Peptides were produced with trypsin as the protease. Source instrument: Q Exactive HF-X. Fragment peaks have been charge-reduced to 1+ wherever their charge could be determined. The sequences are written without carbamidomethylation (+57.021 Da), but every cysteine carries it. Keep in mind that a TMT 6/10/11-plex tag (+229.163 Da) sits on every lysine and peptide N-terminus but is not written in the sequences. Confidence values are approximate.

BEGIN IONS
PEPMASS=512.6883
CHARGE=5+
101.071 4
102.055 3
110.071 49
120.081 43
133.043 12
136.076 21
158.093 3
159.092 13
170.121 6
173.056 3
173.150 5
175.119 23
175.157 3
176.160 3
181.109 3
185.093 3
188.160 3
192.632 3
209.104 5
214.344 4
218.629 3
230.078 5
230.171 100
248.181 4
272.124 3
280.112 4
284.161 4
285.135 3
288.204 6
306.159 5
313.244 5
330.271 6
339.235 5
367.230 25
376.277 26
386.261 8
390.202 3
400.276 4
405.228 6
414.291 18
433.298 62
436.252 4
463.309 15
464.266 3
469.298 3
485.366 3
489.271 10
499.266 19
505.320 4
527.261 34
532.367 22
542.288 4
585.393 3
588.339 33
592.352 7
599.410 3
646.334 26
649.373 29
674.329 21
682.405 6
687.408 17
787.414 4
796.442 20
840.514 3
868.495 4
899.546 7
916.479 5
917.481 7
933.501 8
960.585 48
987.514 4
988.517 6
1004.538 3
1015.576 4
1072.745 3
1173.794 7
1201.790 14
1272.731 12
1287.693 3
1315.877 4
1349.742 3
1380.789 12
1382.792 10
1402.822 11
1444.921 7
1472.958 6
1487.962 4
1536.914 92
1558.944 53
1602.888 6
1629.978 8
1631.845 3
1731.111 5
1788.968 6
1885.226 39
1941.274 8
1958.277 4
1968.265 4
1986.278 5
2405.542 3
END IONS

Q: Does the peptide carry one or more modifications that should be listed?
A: No.

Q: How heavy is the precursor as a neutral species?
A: With 1.00728 as the proton mass, (m/z − 1.00728) × 5 = 2558.405 Da.

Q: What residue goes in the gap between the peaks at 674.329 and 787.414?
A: With a residue mass of 113.084, leucine or isoleucine (L/I) matches the gap of 113.085.

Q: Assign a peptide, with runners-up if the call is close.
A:
* HCFLQKPSVAHFGSEK | secure, 99%

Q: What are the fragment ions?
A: imm(Q) = 101.071 | imm(E) = 102.055 | imm(H) = 110.071 | imm(F) = 120.081 | imm(C(cam)) = 133.043 | cleaved tag = 230.171 | internal PSV = 284.161 | a1 = 339.235 | b1 = 367.230 | y1 = 376.277 | a2 = 499.266 | y2 = 505.320 | b2 = 527.261 | y3 = 592.352 | internal LQK = 599.410 | a3 = 646.334 | y4 = 649.373 | b3 = 674.329 | b4 = 787.414 | y5 = 796.442 | y6-NH3 = 916.479 | y6 = 933.501 | y7-NH3 = 987.514 | y7 = 1004.538 | b6 = 1272.731 | y10 = 1287.693

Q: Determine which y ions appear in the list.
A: y1, y2, y3, y4, y5, y6, y7 and y10.